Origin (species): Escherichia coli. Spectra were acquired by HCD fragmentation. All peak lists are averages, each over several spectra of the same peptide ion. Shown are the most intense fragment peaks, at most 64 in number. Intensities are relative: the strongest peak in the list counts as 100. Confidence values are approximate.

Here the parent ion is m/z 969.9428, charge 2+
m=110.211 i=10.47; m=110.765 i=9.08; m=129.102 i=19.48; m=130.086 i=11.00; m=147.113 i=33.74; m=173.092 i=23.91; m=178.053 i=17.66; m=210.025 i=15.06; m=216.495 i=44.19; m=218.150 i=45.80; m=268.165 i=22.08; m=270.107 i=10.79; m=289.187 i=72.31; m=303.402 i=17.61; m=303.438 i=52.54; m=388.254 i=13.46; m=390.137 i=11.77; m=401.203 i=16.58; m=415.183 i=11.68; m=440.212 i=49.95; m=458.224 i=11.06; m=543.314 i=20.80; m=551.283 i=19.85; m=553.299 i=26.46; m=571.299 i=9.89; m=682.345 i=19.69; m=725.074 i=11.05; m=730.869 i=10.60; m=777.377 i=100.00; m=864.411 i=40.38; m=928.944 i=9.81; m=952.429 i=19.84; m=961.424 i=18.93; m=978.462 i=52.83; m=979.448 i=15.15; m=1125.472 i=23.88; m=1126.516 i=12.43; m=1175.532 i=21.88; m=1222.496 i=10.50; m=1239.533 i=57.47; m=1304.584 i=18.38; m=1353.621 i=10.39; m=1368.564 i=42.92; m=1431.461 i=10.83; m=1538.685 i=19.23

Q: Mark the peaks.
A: {"y1-H2O": 129.10, "y1-NH3": 130.09, "y1": 147.11, "b2": 173.09, "y2": 218.15, "b3-H2O": 268.17, "y3": 289.19, "y4": 388.25, "PEM(+31.99) internal": 390.14, "b4": 401.20, "DGLE internal": 415.18, "b5-H2O": 440.21, "b5": 458.22, "a6": 543.31, "y5": 551.28, "b6-H2O": 553.30, "b6": 571.30, "b7-H2O": 682.35, "y7": 777.38, "y8": 864.41, "b9": 961.42, "y9": 978.46, "y10": 1125.47, "y11-CH4SO": 1175.53, "y11-NH3": 1222.50, "y11": 1239.53, "y12-CH4SO": 1304.58, "y12": 1368.56, "y14": 1538.69}

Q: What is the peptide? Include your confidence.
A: ATIDGLENM(+15.99)NSPEM(+31.99)VAAK
Reliability: 0.99

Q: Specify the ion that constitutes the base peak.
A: Assignment for m/z 777.377: y7, i.e. the last 7 residues (PEMVAAK), charge 1+.